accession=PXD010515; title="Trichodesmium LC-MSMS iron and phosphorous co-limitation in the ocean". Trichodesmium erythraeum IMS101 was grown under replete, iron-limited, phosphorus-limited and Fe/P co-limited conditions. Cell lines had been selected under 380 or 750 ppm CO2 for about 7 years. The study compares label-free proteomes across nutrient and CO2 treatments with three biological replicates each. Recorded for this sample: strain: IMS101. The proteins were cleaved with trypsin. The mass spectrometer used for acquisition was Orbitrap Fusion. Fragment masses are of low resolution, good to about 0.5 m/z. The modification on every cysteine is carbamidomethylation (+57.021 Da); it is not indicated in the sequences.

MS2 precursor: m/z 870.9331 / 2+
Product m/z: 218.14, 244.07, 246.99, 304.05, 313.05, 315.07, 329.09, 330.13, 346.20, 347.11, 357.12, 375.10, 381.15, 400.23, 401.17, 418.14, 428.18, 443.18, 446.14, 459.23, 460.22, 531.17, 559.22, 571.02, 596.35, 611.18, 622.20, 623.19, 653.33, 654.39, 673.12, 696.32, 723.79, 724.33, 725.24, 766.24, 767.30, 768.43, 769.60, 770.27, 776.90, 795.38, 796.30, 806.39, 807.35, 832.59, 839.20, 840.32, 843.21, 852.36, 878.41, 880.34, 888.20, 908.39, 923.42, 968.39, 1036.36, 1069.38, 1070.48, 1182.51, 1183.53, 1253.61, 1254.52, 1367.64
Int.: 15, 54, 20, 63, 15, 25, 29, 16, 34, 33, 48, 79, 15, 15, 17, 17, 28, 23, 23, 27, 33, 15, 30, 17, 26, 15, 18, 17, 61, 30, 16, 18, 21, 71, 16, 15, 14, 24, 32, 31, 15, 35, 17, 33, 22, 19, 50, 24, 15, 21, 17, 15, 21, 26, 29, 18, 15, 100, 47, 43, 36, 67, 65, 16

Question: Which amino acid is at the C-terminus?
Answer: Lysine [K].

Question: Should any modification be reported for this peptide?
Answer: No, none to report.

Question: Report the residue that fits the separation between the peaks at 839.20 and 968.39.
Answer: The spacing comes out at 129.19. That corresponds to glutamate (E), residue mass 129.04.

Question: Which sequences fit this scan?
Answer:
#1 MDGAIAITEADGHIQAK - confident

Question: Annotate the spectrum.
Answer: 218.14 = y2 | 246.99 = b2 | 304.05 = b3 | 329.09 = y3-NH3 | 346.20 = y3 | 357.12 = b4-H2O | 375.10 = b4 | 459.23 = y4 | 460.22 = a5 | 531.17 = a6 | 559.22 = b6 | 596.35 = y5 | 653.33 = y6 | 654.39 = y6 M+1 | 768.43 = y7 | 839.20 = y8 | 840.32 = y8 M+1 | 968.39 = y9 | 1069.38 = y10 | 1070.48 = y10 M+1 | 1182.51 = y11 | 1183.53 = y11 M+1 | 1253.61 = y12 | 1254.52 = y12 M+1 | 1367.64 = a14

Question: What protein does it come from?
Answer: ornithine cyclodeaminase (Tery_4659, Q10VU6), residues 404 to 420.

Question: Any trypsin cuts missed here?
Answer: Zero missed sites.

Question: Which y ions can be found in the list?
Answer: y2, y3, y4, y5, y6, y7, y8, y9, y10, y11 and y12.